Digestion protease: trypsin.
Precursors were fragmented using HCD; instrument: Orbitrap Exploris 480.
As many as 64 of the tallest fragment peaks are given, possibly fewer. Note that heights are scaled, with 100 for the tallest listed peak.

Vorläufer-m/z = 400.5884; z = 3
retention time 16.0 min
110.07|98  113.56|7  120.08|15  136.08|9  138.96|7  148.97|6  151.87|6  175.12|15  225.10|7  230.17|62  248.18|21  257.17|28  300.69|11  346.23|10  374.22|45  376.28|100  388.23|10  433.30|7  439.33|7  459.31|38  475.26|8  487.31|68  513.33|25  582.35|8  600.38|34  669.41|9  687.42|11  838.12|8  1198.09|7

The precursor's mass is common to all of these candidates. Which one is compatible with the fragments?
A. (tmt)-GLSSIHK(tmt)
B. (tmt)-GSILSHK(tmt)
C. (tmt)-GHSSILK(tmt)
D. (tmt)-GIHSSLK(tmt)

Choice B ((tmt)-GSILSHK(tmt)).

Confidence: high, 95%
What each peak is:
Imm-H	110.07
SH internal	225.10
tag ion	230.17
y2++	257.17
y3++	300.69
a2	346.23
b2	374.22
y1	376.28
a3	459.31
b3	487.31
y2	513.33
y3-H2O	582.35
b5-H2O	669.41
b5	687.42